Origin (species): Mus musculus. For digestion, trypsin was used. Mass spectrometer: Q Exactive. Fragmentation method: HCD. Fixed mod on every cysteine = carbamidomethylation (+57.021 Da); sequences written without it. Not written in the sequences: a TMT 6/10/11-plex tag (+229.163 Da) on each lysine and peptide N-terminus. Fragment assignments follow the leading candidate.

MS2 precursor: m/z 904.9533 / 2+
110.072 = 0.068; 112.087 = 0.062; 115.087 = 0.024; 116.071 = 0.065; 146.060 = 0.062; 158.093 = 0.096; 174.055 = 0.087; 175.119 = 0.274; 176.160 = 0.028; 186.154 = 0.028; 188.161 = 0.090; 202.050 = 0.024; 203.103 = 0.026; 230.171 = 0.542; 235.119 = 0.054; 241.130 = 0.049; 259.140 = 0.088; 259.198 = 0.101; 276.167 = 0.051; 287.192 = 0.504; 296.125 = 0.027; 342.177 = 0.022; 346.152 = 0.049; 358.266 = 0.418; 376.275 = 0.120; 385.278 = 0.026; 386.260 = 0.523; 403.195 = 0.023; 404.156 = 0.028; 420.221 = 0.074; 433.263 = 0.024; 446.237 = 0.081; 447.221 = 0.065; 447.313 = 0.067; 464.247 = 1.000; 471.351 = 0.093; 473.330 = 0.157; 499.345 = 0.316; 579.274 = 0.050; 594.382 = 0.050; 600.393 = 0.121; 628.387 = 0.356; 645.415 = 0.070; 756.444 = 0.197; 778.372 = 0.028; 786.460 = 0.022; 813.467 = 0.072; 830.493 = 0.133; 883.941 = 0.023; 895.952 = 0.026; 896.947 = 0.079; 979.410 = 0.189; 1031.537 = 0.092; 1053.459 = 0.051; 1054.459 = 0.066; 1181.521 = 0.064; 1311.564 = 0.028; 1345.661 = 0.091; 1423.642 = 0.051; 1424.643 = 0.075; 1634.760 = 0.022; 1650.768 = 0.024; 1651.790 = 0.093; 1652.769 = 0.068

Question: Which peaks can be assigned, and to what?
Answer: {"175.119": "y1", "276.167": "y2", "464.247": "y4", "579.274": "y5", "778.372": "y7", "1053.459": "y9", "1181.521": "y10", "1423.642": "y12", "287.192": "b1", "386.260": "b2", "499.345": "b3", "628.387": "b4", "756.444": "b5", "813.467": "b6", "1031.537": "b7", "1345.661": "b10", "158.093": "y1-NH3", "259.140": "y2-NH3", "446.237": "y4-H2O", "447.221": "y4-NH3", "979.410": "y8-NH3", "259.198": "a1", "358.266": "a2", "471.351": "a3", "600.393": "a4", "895.952": "precursor-H2O^2", "203.103": "TT internal", "404.156": "QGW(diox) internal", "112.087": "immonium R-NH3", "230.171": "whole tag", "1054.459": "y9 isotope", "1424.643": "y12 isotope"}

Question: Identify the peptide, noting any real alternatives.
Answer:
1) GVLEQGW(diox)QADSTTR (strong)

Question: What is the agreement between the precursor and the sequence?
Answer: Theoretical m/z = 904.9524, thus error = +0.9 ppm.